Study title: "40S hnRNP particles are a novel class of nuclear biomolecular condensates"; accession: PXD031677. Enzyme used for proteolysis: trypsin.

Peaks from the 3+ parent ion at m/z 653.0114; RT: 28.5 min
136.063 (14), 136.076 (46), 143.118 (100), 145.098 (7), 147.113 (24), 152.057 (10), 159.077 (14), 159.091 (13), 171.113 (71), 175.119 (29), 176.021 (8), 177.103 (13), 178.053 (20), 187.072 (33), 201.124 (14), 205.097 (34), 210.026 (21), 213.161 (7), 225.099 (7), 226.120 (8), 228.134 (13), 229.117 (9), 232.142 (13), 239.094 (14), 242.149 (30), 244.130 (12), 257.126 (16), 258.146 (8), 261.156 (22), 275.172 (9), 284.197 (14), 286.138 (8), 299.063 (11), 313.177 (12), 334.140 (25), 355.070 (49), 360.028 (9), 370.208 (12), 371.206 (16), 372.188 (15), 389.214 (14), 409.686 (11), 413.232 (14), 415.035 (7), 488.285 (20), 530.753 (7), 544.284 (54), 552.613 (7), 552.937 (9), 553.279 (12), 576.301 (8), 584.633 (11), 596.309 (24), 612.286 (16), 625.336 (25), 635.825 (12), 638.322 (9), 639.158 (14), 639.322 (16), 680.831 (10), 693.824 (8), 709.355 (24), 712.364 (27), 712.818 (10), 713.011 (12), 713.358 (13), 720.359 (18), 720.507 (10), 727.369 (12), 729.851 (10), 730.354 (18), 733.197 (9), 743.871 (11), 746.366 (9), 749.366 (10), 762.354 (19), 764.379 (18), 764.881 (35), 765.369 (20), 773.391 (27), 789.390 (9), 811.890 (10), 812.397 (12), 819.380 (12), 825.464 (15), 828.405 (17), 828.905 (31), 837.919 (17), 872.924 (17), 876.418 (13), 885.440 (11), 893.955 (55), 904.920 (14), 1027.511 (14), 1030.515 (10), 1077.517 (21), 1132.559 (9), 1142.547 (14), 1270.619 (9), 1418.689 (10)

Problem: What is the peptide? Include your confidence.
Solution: AVLQQFKDSDLSHVQNK
Reliability: very high, 99%

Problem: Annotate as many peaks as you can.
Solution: {"a(2)": 143.12, "y(1)": 147.11, "b(2)": 171.11, "y(2)-NH3": 244.13, "y(2)": 261.16, "b(3)": 284.20, "y(5)++": 313.18, "internal LQQ": 370.21, "y(3)-H2O": 371.21, "y(3)-NH3": 372.19, "y(3)": 389.21, "y(7)++": 413.23, "y(4)": 488.29, "y(15)+++": 596.31, "y(5)": 625.34, "y(11)++": 635.83, "y(12)++": 709.36, "y(6)": 712.36, "y(13)-H2O++": 764.38, "y(13)-NH3++": 764.88, "y(13)++": 773.39, "y(7)": 825.46, "y(14)-H2O++": 828.41, "y(14)-NH3++": 828.91, "y(15)-NH3++": 885.44, "y(15)++": 893.96, "y(9)": 1027.51, "b(10)": 1132.56, "y(10)": 1142.55, "y(11)": 1270.62}